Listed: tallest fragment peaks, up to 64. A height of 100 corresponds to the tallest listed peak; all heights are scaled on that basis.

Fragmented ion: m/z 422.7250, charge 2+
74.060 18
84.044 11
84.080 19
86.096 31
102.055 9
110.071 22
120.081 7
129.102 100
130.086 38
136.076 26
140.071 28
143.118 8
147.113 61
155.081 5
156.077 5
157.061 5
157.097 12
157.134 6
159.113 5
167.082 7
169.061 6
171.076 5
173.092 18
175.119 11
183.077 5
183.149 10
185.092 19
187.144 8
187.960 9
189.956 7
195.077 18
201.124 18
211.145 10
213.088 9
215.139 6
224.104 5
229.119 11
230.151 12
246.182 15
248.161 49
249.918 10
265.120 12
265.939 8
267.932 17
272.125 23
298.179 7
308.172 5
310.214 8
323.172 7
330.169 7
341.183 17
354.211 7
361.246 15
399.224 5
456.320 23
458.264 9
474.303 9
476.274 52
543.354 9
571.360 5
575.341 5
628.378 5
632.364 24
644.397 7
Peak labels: y1-H2O = 129.102; y1 = 147.113; y4 = 476.274; y2 = 248.161; y1-NH3 = 130.086; imm L/I = 86.096; y6 = 632.364; internal-GVD = 272.125; imm K-NH3 = 84.080; a2 = 185.092; b2-H2O = 195.077; imm T = 74.060; y3 = 361.246; y2-H2O = 230.151; a1 = 84.044; y4-H2O = 458.264; b2 = 213.088; internal-DLT = 330.169; y5 = 575.341; y6-NH3++ = 308.172
ID: E[Dehydrated]TGVDLTK
Confidence: 45%
Alternative assignments: ET[Dehydrated]GVDLTK, probability 40%
Localization is not certain.
From protein: Stress-70 protein, mitochondrial (HSPA9, P38646); Protein's organism: Homo sapiens; Precursor neutral mass: 843.435 Da

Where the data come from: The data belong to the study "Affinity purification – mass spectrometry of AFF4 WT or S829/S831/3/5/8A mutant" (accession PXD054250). Source species: Homo sapiens. Recorded for this sample: strain: HEK293T; material: cells; treatment: insulin; dose: 100 nM; time: 30 min; extract: anti-FLAG immunoprecipitation. Protein cleavage by trypsin. The spectra were recorded on Orbitrap Fusion Lumos. Processing: isotope clusters collapsed and converted to charge 1; other peaks left as measured.